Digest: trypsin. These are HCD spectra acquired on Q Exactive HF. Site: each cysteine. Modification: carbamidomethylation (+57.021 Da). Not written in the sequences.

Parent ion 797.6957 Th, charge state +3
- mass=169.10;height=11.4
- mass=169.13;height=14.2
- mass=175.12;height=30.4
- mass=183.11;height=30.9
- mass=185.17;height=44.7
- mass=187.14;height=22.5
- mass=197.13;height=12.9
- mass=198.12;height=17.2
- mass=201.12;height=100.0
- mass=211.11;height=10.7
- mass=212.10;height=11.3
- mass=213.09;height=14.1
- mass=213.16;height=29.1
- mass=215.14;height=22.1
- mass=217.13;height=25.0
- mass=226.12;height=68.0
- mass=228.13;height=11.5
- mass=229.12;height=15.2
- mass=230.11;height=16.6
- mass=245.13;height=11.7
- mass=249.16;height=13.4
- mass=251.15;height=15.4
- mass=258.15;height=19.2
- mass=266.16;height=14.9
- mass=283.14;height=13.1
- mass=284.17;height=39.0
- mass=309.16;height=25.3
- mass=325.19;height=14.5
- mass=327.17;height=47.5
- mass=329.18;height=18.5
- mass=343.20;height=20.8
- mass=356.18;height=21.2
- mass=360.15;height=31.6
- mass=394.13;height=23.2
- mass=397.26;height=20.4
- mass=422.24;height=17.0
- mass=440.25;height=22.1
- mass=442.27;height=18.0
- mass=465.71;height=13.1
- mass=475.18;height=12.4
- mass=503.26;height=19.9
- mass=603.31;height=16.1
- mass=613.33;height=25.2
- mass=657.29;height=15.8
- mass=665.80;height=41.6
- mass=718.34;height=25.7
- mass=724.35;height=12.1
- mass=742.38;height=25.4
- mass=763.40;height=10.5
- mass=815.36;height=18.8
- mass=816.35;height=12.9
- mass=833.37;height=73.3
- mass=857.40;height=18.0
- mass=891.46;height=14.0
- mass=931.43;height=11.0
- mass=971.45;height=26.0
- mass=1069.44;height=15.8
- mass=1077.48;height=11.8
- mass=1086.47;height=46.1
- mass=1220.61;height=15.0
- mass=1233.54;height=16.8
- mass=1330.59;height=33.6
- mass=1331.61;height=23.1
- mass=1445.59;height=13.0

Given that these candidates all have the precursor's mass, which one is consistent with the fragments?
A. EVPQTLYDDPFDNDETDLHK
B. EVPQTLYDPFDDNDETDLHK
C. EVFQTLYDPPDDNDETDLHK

Result: A, EVPQTLYDDPFDNDETDLHK.

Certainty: almost certain
Annotated peaks: y2 at 284.17 | y3 at 397.26 | y5 at 613.33 | y6 at 742.38 | y7 at 857.40 | y8 at 971.45 | y9 at 1086.47 | y10 at 1233.54 | y11 at 1330.59 | y11++ at 665.80 | b2 at 229.12 | y2-H2O at 266.16 | y6-H2O at 724.35 | y9-NH3 at 1069.44 | y11-NH3++ at 657.29 | b2-H2O at 211.11 | a2 at 201.12 | internal-PQT-H2O at 309.16 | internal-VPQ at 325.19 | internal-PQT at 327.17 | internal-QTL at 343.20 | internal-DPF at 360.15 | internal-YDD at 394.13 | internal-PQTL at 440.25 | internal-DDPF at 475.18 | internal-PQTLY at 603.31 | internal-PQTLYD at 718.34